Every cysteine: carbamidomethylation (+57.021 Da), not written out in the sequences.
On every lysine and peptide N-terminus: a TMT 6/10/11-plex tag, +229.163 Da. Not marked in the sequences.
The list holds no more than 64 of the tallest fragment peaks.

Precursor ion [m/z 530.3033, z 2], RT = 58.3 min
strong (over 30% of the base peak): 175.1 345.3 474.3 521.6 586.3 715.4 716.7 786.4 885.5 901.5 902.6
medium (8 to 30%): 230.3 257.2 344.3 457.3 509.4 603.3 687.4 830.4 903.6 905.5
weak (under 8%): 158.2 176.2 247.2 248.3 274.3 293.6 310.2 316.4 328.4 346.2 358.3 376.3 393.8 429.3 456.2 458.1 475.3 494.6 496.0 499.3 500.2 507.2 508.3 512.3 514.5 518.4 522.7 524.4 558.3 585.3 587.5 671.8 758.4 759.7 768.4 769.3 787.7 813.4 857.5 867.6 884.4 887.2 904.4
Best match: NLEEAVR (confidence 0.99)
Monoisotopic mass: 1058.5923 Da; Mass error: -0.3 ppm; Explained intensity: 69%; Bond coverage: 6 of 6; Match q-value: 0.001; Protein match: Uncharacterized protein (PAPYR_310, A0ABQ8UVD8); Neutral mass: 1058.592 Da; Residues the ladder does not order: none
Fragment annotation: 158.2 (y1-NH3), 175.1 (y1), 257.2 (y2-NH3), 274.3 (y2), 316.4 (a1), 344.3 (b1), 345.3 (y3), 429.3 (a2), 457.3 (b2), 474.3 (y4), 475.3 (y4 13C), 521.6 (precursor-H2O++), 558.3 (a3), 585.3 (y5-H2O), 586.3 (b3), 587.5 (b3 13C), 603.3 (y5), 687.4 (a4), 715.4 (b4), 786.4 (b5), 857.5 (a6), 867.6 (b6-H2O), 885.5 (b6)

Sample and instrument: The biological source of the sample is Paratrimastix pyriformis. Experimental condition: material: cells; tmt channels: differential centrifugation subcellular fractions (LOPIT). The peptides come from proteins digested with trypsin. Acquisition details: instrument Orbitrap Fusion, fragmentation CID. MS2 resolution: low (0.5 m/z tolerance).